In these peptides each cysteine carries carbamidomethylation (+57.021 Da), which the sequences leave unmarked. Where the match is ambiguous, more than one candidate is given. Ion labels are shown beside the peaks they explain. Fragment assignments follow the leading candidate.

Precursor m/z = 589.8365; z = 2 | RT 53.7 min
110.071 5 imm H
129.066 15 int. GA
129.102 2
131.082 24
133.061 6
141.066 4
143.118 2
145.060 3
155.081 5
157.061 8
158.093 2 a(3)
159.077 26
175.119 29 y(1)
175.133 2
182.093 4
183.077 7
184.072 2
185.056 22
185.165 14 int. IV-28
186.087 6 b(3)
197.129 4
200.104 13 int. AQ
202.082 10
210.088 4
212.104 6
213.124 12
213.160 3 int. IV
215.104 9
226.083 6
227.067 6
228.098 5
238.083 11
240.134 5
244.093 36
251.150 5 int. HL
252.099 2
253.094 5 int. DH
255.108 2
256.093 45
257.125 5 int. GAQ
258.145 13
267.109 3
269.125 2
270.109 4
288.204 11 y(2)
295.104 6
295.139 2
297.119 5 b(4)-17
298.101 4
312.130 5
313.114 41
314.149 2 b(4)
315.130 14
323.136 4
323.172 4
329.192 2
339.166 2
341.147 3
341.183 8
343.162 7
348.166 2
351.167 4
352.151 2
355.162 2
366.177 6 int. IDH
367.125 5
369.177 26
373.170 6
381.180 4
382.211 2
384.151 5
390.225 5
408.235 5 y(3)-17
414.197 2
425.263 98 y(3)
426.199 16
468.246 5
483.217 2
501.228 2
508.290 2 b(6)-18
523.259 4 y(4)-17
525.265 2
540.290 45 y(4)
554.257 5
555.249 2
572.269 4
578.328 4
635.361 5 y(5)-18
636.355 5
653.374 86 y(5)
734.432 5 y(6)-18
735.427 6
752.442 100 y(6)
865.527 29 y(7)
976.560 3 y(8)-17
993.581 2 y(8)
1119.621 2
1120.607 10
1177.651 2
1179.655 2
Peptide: GGAQIVIDHLR
Confidence: 99%
PTMs: none
Precursor error: +1.4 ppm
Protein match: Rap1 GTPase-GDP dissociation stimulator 1 (RAP1GDS1, P52306)
Location: 131-141
Species: Homo sapiens
Neutral mass: 1177.658 Da

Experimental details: Sampled organism(s): Homo sapiens. Fragmentation: HCD.